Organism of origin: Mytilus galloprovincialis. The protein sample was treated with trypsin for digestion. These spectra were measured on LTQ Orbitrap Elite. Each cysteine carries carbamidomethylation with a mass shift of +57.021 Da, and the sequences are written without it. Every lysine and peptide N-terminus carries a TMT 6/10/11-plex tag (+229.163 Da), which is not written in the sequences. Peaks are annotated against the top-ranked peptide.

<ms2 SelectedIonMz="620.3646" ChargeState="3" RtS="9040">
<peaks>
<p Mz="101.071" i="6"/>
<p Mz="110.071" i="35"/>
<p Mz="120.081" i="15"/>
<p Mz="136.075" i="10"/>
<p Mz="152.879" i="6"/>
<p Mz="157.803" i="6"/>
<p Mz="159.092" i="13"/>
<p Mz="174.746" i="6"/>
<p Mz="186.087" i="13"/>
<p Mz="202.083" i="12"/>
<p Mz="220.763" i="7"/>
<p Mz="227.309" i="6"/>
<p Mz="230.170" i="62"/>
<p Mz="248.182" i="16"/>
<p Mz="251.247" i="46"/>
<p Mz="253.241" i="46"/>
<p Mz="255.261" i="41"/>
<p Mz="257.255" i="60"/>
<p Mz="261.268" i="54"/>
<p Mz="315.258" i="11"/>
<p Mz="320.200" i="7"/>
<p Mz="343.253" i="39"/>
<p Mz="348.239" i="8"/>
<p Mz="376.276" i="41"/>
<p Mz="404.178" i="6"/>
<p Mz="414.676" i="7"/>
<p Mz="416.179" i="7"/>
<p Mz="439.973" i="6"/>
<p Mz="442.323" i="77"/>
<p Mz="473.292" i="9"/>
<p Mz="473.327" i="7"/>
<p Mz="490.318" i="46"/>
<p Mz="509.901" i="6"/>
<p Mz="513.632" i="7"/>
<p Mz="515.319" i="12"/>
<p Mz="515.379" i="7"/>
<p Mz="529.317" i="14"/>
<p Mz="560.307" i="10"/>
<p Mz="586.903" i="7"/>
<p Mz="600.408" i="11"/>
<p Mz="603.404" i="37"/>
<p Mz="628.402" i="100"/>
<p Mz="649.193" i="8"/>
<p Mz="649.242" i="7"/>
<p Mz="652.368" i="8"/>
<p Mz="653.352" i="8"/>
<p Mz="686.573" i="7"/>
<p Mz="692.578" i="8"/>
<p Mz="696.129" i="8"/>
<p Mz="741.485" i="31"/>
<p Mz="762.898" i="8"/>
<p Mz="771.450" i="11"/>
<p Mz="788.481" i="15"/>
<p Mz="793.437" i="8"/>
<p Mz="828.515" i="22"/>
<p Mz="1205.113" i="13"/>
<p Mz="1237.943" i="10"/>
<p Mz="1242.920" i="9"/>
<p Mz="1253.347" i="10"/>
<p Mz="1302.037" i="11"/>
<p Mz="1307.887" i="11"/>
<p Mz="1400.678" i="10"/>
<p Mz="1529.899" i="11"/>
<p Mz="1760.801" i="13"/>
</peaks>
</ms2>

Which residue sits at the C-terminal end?
K, lysine.

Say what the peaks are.
imm. Q	101.07
imm. W	159.09
intact tag	230.17
a1	315.26
b1	343.25
y1	376.28
b2	442.32
y2-17	473.29
y2	490.32
a3	600.41
y3	603.40
b3	628.40
b4	741.49
y5-17	771.45
y5	788.48
b5	828.52

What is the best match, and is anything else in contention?
IVWISNEGQLNK, probability 0.99

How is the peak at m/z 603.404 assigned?
For m/z 603.404, the assignment is y3: the last 3 residues (LNK), charge 1+.

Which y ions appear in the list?
y1, y2, y3 and y5.

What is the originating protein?
Neurexin (MGAL_10B038868, A0A8B6DK71), residues 2029 to 2040.